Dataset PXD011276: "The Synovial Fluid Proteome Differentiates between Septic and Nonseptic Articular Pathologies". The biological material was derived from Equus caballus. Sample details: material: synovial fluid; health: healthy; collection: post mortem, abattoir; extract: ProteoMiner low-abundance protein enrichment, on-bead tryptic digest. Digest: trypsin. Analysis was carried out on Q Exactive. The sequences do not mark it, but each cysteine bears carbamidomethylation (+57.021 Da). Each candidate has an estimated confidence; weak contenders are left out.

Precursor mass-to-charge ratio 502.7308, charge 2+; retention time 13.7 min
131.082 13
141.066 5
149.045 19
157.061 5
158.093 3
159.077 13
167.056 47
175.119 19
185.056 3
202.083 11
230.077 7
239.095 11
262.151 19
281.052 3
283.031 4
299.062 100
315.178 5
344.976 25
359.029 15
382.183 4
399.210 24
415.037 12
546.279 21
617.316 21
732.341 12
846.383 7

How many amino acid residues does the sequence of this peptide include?
Its length is 9 residues.

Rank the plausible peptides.
ASNDAFHSR (confidence 0.99)

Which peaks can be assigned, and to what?
399.210 -> y(3); 617.316 -> y(5); 546.279 -> y(4); 175.119 -> y(1); 262.151 -> y(2); 159.077 -> b(2); 131.082 -> a(2); 732.341 -> y(6); 846.383 -> y(7); 141.066 -> b(2)-H2O; 382.183 -> y(3)-NH3; 158.093 -> y(1)-NH3

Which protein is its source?
Cystatin C (CST3, A0A3Q2I5T2), residues 62 to 70.

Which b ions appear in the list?
b2.